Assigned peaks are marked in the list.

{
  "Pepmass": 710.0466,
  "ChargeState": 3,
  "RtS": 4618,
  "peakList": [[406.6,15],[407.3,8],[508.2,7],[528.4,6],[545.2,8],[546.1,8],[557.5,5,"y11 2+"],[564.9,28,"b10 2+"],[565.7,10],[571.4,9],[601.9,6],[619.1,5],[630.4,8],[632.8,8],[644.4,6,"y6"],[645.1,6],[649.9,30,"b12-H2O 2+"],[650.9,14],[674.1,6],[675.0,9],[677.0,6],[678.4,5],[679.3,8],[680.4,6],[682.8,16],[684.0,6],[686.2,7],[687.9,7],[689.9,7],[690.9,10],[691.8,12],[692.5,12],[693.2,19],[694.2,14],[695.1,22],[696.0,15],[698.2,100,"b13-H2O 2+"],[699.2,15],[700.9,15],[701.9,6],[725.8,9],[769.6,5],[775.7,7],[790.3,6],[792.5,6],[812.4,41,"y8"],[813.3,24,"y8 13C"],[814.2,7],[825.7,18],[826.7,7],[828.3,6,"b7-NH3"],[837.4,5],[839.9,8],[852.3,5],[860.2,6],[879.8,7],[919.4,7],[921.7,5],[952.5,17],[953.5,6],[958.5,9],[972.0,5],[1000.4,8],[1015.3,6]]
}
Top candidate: C[Carbamidomethyl]VWVGQN[Deamidated]GLLSTPAVSAVIR [60%]; else C[Carbamidomethyl]VWVGQ[Deamidated]NGLLSTPAVSAVIR [10%]; else another sequence or form [30%]
Same sequence; the site is what is uncertain.
Neutral mass: 2127.118 Da

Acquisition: Enzyme: trypsin. How were the ions fragmented? By CID. Fragment masses are of low resolution, good to about 0.5 m/z.